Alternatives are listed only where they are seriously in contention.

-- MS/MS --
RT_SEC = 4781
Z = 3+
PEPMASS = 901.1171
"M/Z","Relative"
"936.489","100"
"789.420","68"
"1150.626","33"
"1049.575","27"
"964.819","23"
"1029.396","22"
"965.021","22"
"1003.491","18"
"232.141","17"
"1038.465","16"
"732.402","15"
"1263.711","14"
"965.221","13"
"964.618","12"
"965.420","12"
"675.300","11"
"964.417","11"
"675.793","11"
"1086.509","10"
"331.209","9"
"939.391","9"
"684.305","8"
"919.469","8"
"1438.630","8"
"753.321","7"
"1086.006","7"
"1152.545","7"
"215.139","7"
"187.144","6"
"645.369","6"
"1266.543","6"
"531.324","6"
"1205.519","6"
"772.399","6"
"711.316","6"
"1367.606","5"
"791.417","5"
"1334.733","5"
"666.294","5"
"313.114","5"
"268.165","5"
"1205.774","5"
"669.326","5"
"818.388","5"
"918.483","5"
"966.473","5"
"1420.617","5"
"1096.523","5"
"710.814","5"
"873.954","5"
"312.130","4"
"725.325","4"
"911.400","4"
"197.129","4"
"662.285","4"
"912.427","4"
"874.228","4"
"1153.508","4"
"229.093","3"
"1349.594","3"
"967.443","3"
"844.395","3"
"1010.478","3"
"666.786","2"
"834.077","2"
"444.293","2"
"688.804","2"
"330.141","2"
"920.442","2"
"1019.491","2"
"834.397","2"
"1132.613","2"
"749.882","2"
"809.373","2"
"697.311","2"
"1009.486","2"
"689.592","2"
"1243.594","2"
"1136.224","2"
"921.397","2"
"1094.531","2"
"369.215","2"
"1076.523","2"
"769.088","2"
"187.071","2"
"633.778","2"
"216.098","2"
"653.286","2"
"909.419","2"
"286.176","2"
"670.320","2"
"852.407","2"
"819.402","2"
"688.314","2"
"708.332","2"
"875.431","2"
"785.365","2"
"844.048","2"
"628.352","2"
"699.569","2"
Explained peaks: 232.14 y2 +GR, 331.21 y3 +V, 444.29 y4 +I, 531.32 y5 +S, 645.37 y6 +N, 732.40 y7 +S, 789.42 y8 +G, 936.49 y9 +F, 1049.58 y10 +L, 1150.63 y11 +T, 1263.71 y12 +L, 1334.73 y13 +A, 187.07 b2 +AD, 753.32 b8, 939.39 b9 +W, 1038.47 b10 +V, 1266.54 b12 +NN, 633.78 b12^2+, 1367.61 b13 +T, 684.31 b13^2+, 1438.63 b14 +A, 1086.01 b21^2+, 628.35 y6-NH3, 772.40 y8-NH3, 918.48 y9-H2O, 919.47 y9-NH3, 1132.61 y11-H2O, 313.11 b4-H2O, 921.40 b9-H2O, 1349.59 b13-H2O, 675.30 b13-H2O^2+, 675.79 b13-NH3^2+, 1420.62 b14-H2O, 710.81 b14-H2O^2+, 711.32 b14-NH3^2+, 818.39 b16-NH3^2+, 216.10 a3, 725.33 a8, 911.40 a9, 187.14 internal LT-CO, 197.13 internal LT-H2O, 215.14 internal LT, 229.09 internal NN, 268.17 internal TAL-H2O, 286.18 internal TAL, 312.13 internal NNT-H2O, 330.14 internal NNT, 1086.51 b21^2+ isotope
Interpretation: ADGSVEGHWVNNTALTLFGSNSIVGR
Certainty: 99%
Chemical formula: C117H181N35O39
Precursor error: +1.4 ppm
Intensity explained: 66%
Backbone bonds with an ion: 17 of 25
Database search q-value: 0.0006
Source protein: Superoxide dismutase copper/zinc binding domain-containing protein (DPMN_117744, A0A9D4JL19)
Residues: 197-222
Organism: Dreissena polymorpha
Cleavage: one end was not made by the enzyme
Residues the ladder does not order: A1-D2, G3-H8, G25-R26

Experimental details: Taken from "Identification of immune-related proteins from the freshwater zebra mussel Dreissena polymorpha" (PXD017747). organism=Dreissena polymorpha. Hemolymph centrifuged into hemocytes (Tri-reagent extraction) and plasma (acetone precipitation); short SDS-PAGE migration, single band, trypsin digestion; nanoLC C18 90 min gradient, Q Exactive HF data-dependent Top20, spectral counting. The protease here was trypsin. Measurements were performed with Q Exactive HF as the instrument.